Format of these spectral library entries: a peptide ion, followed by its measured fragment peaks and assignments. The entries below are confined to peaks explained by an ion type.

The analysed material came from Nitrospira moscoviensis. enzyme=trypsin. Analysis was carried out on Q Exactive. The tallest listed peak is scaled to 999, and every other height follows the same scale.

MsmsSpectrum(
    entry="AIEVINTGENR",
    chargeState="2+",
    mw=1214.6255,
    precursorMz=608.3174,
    MZ=[84.045, 86.097, 102.055, 157.133, 175.118, 185.128, 201.122, 229.117, 243.132, 289.160, 314.169, 413.238, 475.223, 576.271, 673.290, 690.313, 786.370, 803.396, 902.463, 1031.505],
    abundance=[116, 999, 51, 886, 100, 647, 133, 85, 51, 121, 409, 91, 100, 123, 80, 381, 56, 420, 197, 244],
    ann=["E-H2O immonium", "L/I immonium", "E immonium", "a2", "y1", "b2", "EV-CO internal", "EV internal", "IE internal", "y2", "b3", "b4", "y4", "y5", "y6-NH3", "y6", "y7-NH3", "y7", "y8", "y9"]
)
Conf.: 99%

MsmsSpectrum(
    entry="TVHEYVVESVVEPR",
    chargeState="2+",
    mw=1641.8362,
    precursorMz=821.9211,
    MZ=[136.075, 173.127, 175.119, 239.113, 249.097, 267.108, 272.170, 320.170, 338.183, 430.173, 467.226, 686.377, 721.858, 729.353, 815.426, 914.494, 1013.564, 1176.610, 1305.666],
    abundance=[120, 171, 149, 203, 115, 518, 999, 167, 556, 140, 270, 348, 163, 139, 136, 365, 476, 649, 455],
    ann=["Y immonium", "a2", "y1", "HE-CO internal", "HE-H2O internal", "HE internal", "y2", "b3-H2O", "b3", "HEY internal", "b4", "y6", "y12(2+)", "b6", "y7", "y8", "y9", "y10", "y11"]
)
Conf.: 99%

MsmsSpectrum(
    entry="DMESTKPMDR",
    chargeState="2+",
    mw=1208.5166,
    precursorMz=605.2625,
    MZ=[84.081, 102.055, 112.086, 158.092, 175.118, 219.078, 247.074, 417.707, 473.222, 518.235, 747.369, 834.401, 963.442],
    abundance=[155, 168, 143, 186, 999, 833, 474, 247, 189, 908, 204, 409, 308],
    ann=["K-NH3 immonium", "E immonium", "R-NH3 immonium", "y1-NH3", "y1", "a2", "b2", "y7(2+)", "y8-H2O(2+)", "y4", "y6", "y7", "y8"]
)
Conf.: 99%

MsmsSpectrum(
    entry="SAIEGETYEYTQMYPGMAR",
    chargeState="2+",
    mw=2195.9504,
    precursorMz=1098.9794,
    MZ=[159.075, 175.117, 243.133, 246.154, 265.118, 270.107, 272.160, 288.118, 293.110, 298.100, 316.111, 394.160, 434.216, 456.170, 458.224, 514.246, 531.268, 557.223, 677.309, 694.333, 825.374, 953.429, 1054.469, 1217.536, 1346.586, 1509.638, 1610.685, 1796.750],
    abundance=[63, 131, 123, 62, 49, 92, 149, 56, 55, 73, 80, 63, 66, 50, 55, 119, 999, 51, 50, 322, 172, 149, 251, 299, 303, 250, 239, 121],
    ann=["b2", "y1", "IE internal", "y2", "TY internal", "GET-H2O internal", "b3", "GET internal", "YE internal", "EGE-H2O internal", "EGE internal", "ETY internal", "y4", "YEY internal", "b5", "y5-NH3", "y5", "TYEY internal", "y6-NH3", "y6", "y7", "y8", "y9", "y10", "y11", "y12", "y13", "y15"]
)
Conf.: 99%